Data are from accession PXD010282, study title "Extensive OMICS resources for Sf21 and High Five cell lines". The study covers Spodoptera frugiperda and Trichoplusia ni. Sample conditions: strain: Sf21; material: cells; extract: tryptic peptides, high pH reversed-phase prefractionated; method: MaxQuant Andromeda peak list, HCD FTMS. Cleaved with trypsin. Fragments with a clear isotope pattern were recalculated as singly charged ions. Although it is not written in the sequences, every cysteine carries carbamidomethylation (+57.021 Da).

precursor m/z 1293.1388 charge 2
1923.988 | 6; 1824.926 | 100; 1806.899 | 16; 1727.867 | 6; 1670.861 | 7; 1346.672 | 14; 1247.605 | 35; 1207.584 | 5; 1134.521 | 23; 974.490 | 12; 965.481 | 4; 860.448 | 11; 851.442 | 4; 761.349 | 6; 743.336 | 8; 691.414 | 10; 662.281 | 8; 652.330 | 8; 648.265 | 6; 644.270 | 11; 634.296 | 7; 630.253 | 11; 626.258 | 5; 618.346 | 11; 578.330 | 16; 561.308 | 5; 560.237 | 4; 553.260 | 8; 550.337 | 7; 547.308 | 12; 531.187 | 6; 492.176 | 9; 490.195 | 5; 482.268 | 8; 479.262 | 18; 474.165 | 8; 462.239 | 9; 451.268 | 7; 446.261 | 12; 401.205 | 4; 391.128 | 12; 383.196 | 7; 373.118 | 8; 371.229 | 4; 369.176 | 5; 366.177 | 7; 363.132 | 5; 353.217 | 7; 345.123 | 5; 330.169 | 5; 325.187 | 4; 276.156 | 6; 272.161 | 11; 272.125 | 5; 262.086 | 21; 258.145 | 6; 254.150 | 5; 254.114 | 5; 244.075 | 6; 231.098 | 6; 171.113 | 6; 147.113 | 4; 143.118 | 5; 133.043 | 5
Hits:
1. GITCTEVPGPNLVLCNGGQATGLEK [0.99]
Modifications: only the fixed ones
Theoretical neutral mass: 2584.2625 Da
Mass error: +0.2 ppm
Matched intensity: 74%
Cleavages seen: 16 of 24
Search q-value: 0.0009
Source protein: Alkylated DNA repair protein alkB homolog 8 (LOC118263392, A0A9R0F4A7)
Species: Spodoptera frugiperda
Neutral mass: 2584.263 Da
Order taken from the database: G1-I2, C4-E6, P10-L12, G17-Q19, G22-L23
Assigned peaks: 133.04 (immonium C(cam)); 143.12 (a2); 147.11 (y1); 171.11 (b2); 231.10 (int. TE); 244.08 (int. TC-H2O); 254.15 (b3-H2O); 258.15 (y2-H2O); 262.09 (int. TC); 272.16 (b3); 276.16 (y2); 325.19 (int. PNL); 345.12 (int. TCT-H2O); 363.13 (int. TCT); 366.18 (int. PGPN); 371.23 (y3-H2O); 373.12 (int. CTE-H2O); 383.20 (int. EVPG); 391.13 (int. CTE); 401.21 (int. TGLE); 446.26 (y4); 479.26 (int. PGPNL); 490.20 (int. CTEV); 492.18 (int. TCTE); 547.31 (y5); 578.33 (int. PGPNLV); 618.35 (y6); 644.27 (b6-H2O); 662.28 (b6); 743.34 (b7-H2O); 761.35 (b7); 860.45 (y9); 974.49 (y10); 1134.52 (y11); 1247.61 (y12); 1346.67 (y13); 1670.86 (y16); 1727.87 (y17); 1824.93 (y18); 1923.99 (y19)